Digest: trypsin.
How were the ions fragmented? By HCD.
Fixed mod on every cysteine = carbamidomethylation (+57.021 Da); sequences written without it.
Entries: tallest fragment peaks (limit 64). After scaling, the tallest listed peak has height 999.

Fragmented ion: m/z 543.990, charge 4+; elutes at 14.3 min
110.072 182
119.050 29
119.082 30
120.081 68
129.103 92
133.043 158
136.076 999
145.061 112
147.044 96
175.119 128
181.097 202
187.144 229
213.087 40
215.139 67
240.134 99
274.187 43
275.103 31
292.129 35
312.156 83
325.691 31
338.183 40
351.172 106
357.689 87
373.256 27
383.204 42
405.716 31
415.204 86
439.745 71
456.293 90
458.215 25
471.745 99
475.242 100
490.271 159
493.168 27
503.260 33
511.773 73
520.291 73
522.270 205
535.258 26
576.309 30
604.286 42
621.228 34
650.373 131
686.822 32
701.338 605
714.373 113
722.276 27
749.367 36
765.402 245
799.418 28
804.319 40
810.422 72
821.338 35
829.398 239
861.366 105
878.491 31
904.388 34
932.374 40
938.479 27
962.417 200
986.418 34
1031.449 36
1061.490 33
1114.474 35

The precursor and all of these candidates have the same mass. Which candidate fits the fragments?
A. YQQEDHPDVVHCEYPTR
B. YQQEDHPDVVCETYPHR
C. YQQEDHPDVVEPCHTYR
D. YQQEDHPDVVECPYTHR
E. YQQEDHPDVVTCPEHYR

Answer: E (YQQEDHPDVVTCPEHYR). In terms of matched b and y ions, the counts are 6 for A, 6 for B, 7 for C, 6 for D and 12 for E.

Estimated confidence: 99%
Peak identities: 110.072 -> Imm-H, 133.043 -> Imm-C(cam), 136.076 -> Imm-Y, 175.119 -> y(1), 213.087 -> int. PD, 275.103 -> b(2)-17, 292.129 -> b(2), 312.156 -> int. PDV, 338.183 -> y(2), 351.172 -> y(5)^2, 458.215 -> y(11)^3, 475.242 -> y(3), 604.286 -> y(4), 686.822 -> y(11)^2, 701.338 -> y(5), 861.366 -> y(6), 962.417 -> y(7), 1061.490 -> y(8)